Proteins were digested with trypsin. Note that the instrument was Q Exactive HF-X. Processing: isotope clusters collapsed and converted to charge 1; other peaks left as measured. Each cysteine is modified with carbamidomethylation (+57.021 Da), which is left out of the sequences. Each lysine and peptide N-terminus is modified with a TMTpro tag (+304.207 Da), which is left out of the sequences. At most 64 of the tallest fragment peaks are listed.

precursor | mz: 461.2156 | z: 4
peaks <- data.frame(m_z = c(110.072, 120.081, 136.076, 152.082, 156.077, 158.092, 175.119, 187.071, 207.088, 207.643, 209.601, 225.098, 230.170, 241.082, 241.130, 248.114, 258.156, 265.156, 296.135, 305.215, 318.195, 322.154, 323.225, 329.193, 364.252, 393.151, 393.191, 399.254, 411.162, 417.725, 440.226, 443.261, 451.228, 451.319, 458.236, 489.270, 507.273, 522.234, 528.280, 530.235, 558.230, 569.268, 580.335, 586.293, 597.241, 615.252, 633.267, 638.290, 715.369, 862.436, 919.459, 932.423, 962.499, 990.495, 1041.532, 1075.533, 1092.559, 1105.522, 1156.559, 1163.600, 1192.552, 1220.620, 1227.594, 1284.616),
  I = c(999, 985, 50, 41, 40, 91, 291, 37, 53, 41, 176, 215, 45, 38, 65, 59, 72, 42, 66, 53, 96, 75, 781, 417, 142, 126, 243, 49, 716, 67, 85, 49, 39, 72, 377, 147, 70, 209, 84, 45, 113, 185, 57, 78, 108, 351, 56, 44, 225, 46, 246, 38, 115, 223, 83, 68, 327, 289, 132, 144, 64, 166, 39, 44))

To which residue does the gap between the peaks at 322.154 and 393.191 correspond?
Observed difference: 71.037. Matching residue: alanine (A). Residue mass: 71.037.

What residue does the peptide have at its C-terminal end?
R = arginine.

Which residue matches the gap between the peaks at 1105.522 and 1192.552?
Subtraction gives 87.030, which matches the residue mass of serine (S) (87.032).

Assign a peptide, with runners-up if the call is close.
HSADFGADSQEAM(+15.99)R
Probability: 99%

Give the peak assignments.
mz,ion
110.072,Imm-H
120.081,Imm-F
158.092,y1-NH3
175.119,y1
258.156,y2-CH4SO
265.156,b2++
305.215,whole tag
322.154,y2
329.193,y3-CH4SO
393.191,y3
451.228,b6-H2O++
458.236,y4-CH4SO
522.234,y4
586.293,y5-CH4SO
633.267,y5-NH3
715.369,b4
862.436,b5
919.459,b6
962.499,a7
990.495,b7
1105.522,b8
1192.552,b9

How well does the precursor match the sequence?
Error in ppm: -0.1 (calculated m/z 461.2156).

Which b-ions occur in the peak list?
b2, b4, b5, b6, b7, b8 and b9.

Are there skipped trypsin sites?
The peptide contains none.